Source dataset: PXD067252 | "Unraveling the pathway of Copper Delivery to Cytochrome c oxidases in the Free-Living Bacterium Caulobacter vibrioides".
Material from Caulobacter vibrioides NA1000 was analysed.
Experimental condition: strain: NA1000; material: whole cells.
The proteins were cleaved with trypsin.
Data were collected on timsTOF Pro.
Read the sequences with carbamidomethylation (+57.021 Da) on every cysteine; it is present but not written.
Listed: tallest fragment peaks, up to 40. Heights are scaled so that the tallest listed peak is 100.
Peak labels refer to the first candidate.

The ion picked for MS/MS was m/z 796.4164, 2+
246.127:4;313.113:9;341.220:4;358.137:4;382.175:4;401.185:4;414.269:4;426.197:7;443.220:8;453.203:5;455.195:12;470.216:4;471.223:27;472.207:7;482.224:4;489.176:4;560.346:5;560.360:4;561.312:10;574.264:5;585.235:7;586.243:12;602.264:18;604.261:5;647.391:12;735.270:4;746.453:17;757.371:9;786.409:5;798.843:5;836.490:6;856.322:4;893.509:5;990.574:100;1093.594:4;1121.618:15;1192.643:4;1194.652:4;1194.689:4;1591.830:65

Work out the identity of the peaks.
y5: 560.346
y6 +S: 647.391
y7 +V: 746.453
y8 +F: 893.509
y9 +P: 990.574
y10 +M: 1121.618
y10(2+): 561.312
y11 +A: 1192.643
b5: 471.223
b6 +M: 602.264
b4-18: 382.175
b5-18: 453.203
b6-17: 585.235
a6: 574.264
precursor: 1591.830

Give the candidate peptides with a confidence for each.
1. DGNIAMPFVSSGLKR (very strong)

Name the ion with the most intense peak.
The peak at m/z 990.574 is the ion y9, which here means the last 9 residues (PFVSSGLKR), charge 1+.

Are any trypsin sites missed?
1; cleavage was missed after K14.